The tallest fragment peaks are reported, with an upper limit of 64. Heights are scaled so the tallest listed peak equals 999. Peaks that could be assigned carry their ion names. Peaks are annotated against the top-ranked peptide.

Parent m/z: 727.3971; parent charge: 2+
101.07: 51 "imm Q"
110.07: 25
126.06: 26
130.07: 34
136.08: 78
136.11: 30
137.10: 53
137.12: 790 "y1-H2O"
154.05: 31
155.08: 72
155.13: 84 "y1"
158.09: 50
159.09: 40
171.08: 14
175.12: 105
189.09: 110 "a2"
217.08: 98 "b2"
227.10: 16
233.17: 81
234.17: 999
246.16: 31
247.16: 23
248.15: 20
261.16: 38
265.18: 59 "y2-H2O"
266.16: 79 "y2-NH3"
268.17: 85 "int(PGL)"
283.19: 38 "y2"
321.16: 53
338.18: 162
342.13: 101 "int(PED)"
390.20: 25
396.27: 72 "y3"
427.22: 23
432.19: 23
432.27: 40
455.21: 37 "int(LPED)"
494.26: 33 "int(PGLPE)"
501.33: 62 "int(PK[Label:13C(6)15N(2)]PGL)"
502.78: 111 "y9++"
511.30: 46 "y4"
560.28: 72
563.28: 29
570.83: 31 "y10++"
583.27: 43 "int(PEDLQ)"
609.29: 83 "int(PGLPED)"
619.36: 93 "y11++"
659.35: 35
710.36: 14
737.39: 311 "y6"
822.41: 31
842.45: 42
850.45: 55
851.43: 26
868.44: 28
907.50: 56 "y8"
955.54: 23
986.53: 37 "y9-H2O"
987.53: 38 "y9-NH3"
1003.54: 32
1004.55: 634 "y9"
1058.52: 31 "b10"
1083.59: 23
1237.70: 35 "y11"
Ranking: {"SEPK[Label:13C(6)15N(2)]PGLPEDLQK[Label:13C(6)15N(2)]": "very high, 99%"}
Modified residues: a heavy SILAC label on K4 and a heavy SILAC label on K13
Calculated mass: 1452.7795 Da
Precursor error: +0.1 ppm
Explained intensity: 56%
Bonds covered: 9 of 12

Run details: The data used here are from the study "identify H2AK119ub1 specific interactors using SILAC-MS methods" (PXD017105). Derived from Homo sapiens. Sample details: strain: HEK293T; material: nuclear extract pull-down; extract: mononucleosome pull-down, in-gel digest; bait: H2AK119ub1 mononucleosome and unmodified H2A mononucleosome mixed. The peptides come from proteins digested with trypsin. Instrument: Q Exactive; fragmentation: HCD.